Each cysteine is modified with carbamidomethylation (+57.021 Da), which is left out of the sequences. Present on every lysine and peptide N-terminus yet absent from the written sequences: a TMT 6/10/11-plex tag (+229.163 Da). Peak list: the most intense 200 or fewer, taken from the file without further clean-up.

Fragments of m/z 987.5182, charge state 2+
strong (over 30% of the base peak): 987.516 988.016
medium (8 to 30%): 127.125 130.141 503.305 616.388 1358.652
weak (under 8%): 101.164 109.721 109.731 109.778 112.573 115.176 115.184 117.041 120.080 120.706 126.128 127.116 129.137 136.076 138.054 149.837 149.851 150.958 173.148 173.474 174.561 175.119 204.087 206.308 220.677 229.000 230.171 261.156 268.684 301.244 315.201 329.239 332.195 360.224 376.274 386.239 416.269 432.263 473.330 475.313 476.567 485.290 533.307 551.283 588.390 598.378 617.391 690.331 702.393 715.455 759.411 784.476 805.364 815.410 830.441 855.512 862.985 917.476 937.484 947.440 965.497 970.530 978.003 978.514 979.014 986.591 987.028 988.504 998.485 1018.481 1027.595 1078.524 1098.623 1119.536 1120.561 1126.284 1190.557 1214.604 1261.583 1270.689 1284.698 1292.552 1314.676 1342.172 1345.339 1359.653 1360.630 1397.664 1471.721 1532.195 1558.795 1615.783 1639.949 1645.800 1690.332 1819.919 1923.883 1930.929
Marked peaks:
y1 175.119
y6 690.331
y7 805.364
y9 947.440
y10 1018.481
y11 1119.536
y12 1190.557
y13 1261.583
y14 1358.652
y15 1471.721
y17 1645.800
b1 329.239
b2 416.269
b3 503.305
b4 616.388
b6 784.476
b7 855.512
b9 1027.595
b10 1098.623
b12 1284.698
b14 1558.795
b3-H2O 485.290
b4-H2O 598.378
a1 301.244
a3 475.313
a4 588.390
prec-NH3++ 979.014
prec++ 987.516
cleaved tag 230.171
reporter ion 126.128
reporter ion 127.125
reporter ion 129.137
reporter ion 130.141
b4 isotope 617.391
prec++ isotope 988.016
y14 isotope 1359.653
Candidate: VSSLPAATAAADCNAAVR (99%)
Mods: only the fixed ones
Error: +0.8 ppm
Explained intensity: 76%
Backbone bonds with an ion: 14 of 17
Termini: one end was not made by the enzyme

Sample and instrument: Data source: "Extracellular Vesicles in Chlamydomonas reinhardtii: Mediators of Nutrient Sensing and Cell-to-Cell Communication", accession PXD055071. This one is from Chlamydomonas reinhardtii. Sample details: material: extracellular vesicles from culture medium. Protein cleavage by trypsin. Fragmentation: HCD; instrument: Orbitrap Fusion.